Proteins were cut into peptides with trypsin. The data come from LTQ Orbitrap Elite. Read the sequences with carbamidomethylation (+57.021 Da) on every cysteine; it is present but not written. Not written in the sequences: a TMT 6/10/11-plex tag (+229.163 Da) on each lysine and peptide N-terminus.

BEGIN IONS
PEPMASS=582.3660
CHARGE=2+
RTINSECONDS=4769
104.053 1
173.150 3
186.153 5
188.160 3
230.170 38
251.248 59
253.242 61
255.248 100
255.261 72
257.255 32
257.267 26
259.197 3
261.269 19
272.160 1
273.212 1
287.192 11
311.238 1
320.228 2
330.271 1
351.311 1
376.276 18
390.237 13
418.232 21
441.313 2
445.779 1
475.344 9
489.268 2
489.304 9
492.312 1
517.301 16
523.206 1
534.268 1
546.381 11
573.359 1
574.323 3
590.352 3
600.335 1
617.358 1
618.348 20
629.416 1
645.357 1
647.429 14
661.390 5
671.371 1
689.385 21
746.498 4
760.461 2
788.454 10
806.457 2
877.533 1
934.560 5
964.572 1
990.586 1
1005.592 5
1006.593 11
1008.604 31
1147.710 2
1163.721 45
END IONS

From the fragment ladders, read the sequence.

The neutral mass calculated from the precursor m/z 582.3660 and charge 2+ is 1162.717 Da.

With water plus a proton (19.018) as the starting point, the y ladder from the C-terminus reads:
y1 376.276: +357.258 = K(+229.16)
y2 475.344: +99.068 = V
y3 546.381: +71.037 = A
y4 647.429: +101.048 = T
y5 746.498: +99.069 = V
y6 877.533: +131.035 = M
From: last y ion; to: whole peptide (MH+); difference: 286.19 = G with the terminal +229.16

b ladder as read from the N-terminus, with a proton (1.007) as the base:
b1 287.192: +286.185 = G with the terminal +229.16
b2 418.232: +131.040 = M
b3 517.301: +99.069 = V
b4 618.348: +101.047 = T
b5 689.385: +71.037 = A
b6 788.454: +99.069 = V
MH+ less water exceeds the last b ion by 357.26, corresponding to K(+229.16)

matched_peptide = GMVTAVK; calculated_mass = 1162.715 Da.

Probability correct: 0.99
Labelled peaks: 104.053: imm. M, 230.170: whole tag, 259.197: a1, 272.160: VTA internal, 287.192: b1, 376.276: y1, 390.237: a2, 418.232: b2, 475.344: y2, 489.304: a3, 517.301: b3, 546.381: y3, 573.359: precursor-H2O²⁺, 590.352: a4, 600.335: b4-H2O, 618.348: b4, 629.416: y4-H2O, 647.429: y4, 661.390: a5, 671.371: b5-H2O, 689.385: b5, 746.498: y5, 760.461: a6, 788.454: b6, 877.533: y6, 1163.721: precursor